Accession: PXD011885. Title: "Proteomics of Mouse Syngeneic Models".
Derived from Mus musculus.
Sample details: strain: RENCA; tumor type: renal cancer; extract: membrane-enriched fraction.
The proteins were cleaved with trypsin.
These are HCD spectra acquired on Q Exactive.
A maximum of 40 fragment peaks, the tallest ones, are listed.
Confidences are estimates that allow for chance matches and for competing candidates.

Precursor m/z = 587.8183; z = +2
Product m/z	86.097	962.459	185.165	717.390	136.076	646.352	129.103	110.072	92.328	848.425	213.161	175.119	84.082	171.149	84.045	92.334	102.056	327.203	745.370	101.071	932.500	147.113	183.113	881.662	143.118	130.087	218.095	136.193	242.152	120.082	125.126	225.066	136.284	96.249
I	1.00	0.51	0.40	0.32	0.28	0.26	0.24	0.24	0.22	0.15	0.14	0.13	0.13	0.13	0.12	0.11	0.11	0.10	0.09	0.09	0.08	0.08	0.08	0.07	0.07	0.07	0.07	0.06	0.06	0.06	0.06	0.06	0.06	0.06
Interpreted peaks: E-H2O immonium = 84.045 | L/I immonium = 86.097 | Q immonium = 101.071 | E immonium = 102.056 | y1 = 175.119 | a2 = 185.165 | b2 = 213.161 | internal-IQ = 242.152 | b3 = 327.203 | y5 = 646.352 | y6 = 717.390 | y7 = 848.425
Leading candidate: VLNMAEIQTR
Certainty: high, 99%
Not ruled out: none close
Mods: none; Molecular formula: C49H87N15O16S; Precursor mass error: +3.8 ppm; Intensity explained: 50%; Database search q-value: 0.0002; Taxon: Mus musculus; Order taken from the database: V1-L2, E6-T9